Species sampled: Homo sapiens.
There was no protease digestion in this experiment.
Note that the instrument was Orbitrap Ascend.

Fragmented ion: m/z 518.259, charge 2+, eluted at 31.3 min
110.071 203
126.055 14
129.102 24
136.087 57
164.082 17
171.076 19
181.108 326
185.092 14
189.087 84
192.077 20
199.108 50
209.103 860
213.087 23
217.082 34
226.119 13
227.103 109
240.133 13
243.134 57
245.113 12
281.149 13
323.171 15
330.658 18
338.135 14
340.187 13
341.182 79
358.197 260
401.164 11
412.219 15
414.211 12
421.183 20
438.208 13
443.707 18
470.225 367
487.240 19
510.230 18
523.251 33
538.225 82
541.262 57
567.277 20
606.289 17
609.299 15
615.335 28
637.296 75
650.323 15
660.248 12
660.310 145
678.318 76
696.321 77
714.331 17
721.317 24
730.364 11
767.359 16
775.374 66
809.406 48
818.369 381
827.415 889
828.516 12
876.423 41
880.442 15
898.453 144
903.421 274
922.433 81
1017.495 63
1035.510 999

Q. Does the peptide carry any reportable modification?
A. No modifications to list.

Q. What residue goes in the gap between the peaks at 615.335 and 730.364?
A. The difference is 115.029, which corresponds to aspartate (D), residue mass 115.027.

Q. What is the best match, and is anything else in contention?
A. HAPDKEPEL
Certainty: 99%

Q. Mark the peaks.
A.
| m/z | ion |
|---|---|
| 110.07 | imm H |
| 181.11 | a2 |
| 185.09 | int. PD-CO |
| 199.11 | int. EP-CO |
| 209.10 | b2 |
| 213.09 | int. PD |
| 227.10 | int. EP |
| 243.13 | y2-H2O |
| 330.66 | b6-H2O++ |
| 340.19 | y3-H2O |
| 341.18 | int. PDK |
| 358.20 | y3 |
| 412.22 | int. APDK |
| 414.21 | y7++ |
| 421.18 | b4 |
| 443.71 | b8-H2O++ |
| 470.23 | int. PDKE |
| 487.24 | y4 |
| 567.28 | int. PDKEP |
| 615.34 | y5 |
| 650.32 | a6 |
| 660.31 | b6-H2O |
| 678.32 | b6 |
| 696.32 | int. PDKEPE |
| 730.36 | y6 |
| 775.37 | b7 |
| 809.41 | y7-H2O |
| 827.42 | y7 |
| 880.44 | y8-H2O |
| 898.45 | y8 |
| 1035.51 | parent |